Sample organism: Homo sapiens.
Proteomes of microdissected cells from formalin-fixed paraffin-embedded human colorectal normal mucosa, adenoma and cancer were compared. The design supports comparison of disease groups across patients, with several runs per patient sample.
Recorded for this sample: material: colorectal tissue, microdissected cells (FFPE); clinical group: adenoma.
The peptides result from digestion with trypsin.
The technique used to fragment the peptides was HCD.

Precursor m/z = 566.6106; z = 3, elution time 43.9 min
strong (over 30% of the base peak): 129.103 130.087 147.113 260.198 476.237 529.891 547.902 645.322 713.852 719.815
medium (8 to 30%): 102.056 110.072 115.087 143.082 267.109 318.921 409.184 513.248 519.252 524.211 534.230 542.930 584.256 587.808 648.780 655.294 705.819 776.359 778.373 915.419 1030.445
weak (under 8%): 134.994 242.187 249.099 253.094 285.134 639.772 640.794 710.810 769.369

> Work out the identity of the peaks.
147.11 (y1); 260.20 (y2); 587.81 (y10^2); 645.32 (y11^2); 713.85 (y12^2); 476.24 (y12^3); 778.37 (y13^2); 519.25 (y13^3); 542.93 (y14^3); 143.08 (b2); 409.18 (b4); 524.21 (b5); 534.23 (b10^2); 655.29 (b12^2); 719.82 (b13^2); 776.36 (b14^2); 129.10 (y1-18); 130.09 (y1-17); 242.19 (y2-18); 769.37 (y13-18^2); 710.81 (b13-18^2); 115.09 (a2); 249.10 (int. EH-18); 253.09 (int. HN[+0.9840]); 267.11 (int. EH); 102.06 (immonium E); 110.07 (immonium H)

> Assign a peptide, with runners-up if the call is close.
AAEHN[+0.9840]GNSERIEEIK
How sure: 99%